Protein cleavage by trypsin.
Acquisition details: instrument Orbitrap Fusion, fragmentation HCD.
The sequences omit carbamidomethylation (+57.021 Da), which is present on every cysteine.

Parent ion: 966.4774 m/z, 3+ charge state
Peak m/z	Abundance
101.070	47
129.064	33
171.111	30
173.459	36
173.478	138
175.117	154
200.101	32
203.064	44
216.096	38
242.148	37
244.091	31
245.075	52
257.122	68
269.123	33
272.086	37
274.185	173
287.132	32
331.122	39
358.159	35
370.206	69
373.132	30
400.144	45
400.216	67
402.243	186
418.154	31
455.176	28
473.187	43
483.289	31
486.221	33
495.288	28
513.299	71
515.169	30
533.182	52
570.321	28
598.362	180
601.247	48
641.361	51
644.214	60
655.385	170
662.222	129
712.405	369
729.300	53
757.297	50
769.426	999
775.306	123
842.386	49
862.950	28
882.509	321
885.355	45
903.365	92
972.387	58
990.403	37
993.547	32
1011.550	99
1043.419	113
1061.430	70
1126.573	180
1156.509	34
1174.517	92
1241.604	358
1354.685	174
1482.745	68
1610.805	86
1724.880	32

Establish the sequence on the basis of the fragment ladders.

The precursor at m/z 966.4774, charge 3+, has a neutral mass of 2896.410 Da.

y series, C-terminal residue first, counted from water plus a proton (19.018):
y1 175.117: +156.099 = R
y2 274.185: +99.068 = V
y3 402.243: +128.058 = Q
y5 598.362: +196.119 = tentatively P + V, order unknown
y6 655.385: +57.023 = G
y7 712.405: +57.020 = G
y8 769.426: +57.021 = G
y9 882.509: +113.083 = L/I
y10 1011.550: +129.041 = E
y11 1126.573: +115.023 = D
y12 1241.604: +115.031 = D
y13 1354.685: +113.081 = L/I
y14 1482.745: +128.060 = Q
y ion 1610.805: +128.060 = tentatively Q, or A + G, order unknown
Last y ion to MH+: 1286.61 = a gap of unknown composition

b series (read from the N-terminus; start 1.007, a proton):
b2 203.064: +202.057 = tentatively D + S, order unknown
b4 418.154: +215.090 = tentatively N + T, or Q + S, order unknown
b5 533.182: +115.028 = D
b6 662.222: +129.040 = E
b7 775.306: +113.084 = L/I
b ion 903.365: +128.059 = tentatively Q, or A + G, order unknown
b ion 990.403: +87.038 = S
b ion 1061.430: +71.027 = A
b ion 1174.517: +113.087 = L/I

Joining the ladders at b 1174.517 and y 1610.805: 113.10 = L/I

So far the sequence reads <202.057><215.090>DEL<128.059>SALL<128.060>QLDDELGGG<196.119>QVR, with masses in place of the unread parts. I and L are not distinguished.

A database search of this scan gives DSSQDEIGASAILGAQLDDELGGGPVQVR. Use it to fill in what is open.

DS weighs 202.059, for the gap of 202.057.
SQ weighs 215.091, for the gap of 215.090.
GA weighs 128.059, for the gap of 128.059.
GA weighs 128.059, for the gap of 128.060.
PV weighs 196.121, for the gap of 196.119.
Calculated mass 2896.405 Da; observed 2896.410 Da.

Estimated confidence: high, 99%
What each peak is: y1+ = 175.117 | y2+ = 274.185 | y3+ = 402.243 | y5+ = 598.362 | y6+ = 655.385 | y7+ = 712.405 | y8+ = 769.426 | y9+ = 882.509 | y10+ = 1011.550 | y11+ = 1126.573 | y12+ = 1241.604 | y13+ = 1354.685 | y14+ = 1482.745 | y16+ = 1610.805 | b2+ = 203.064 | b4+ = 418.154 | b5+ = 533.182 | b6+ = 662.222 | b7+ = 775.306 | b9+ = 903.365 | b10+ = 990.403 | b11+ = 1061.430 | b12+ = 1174.517 | y10-H2O+ = 993.547 | b3-H2O+ = 272.086 | b4-H2O+ = 400.144 | b5-H2O+ = 515.169 | b6-H2O+ = 644.214 | b7-H2O+ = 757.297 | b9-H2O+ = 885.355 | b10-H2O+ = 972.387 | b11-H2O+ = 1043.419 | b12-H2O+ = 1156.509 | GA internal = 129.064 | IG internal = 171.111 | AQ internal = 200.101 | SQ internal = 216.096 | QL internal = 242.148 | QD internal = 244.091 | DE internal = 245.075 | GAQ internal = 257.122 | GGGP internal = 269.123 | GASA internal = 287.132 | SQD internal = 331.122 | DEI internal = 358.159 | LGAQ internal = 370.206 | QDE internal = 373.132 | LDDE internal = 473.187 | immonium Q = 101.070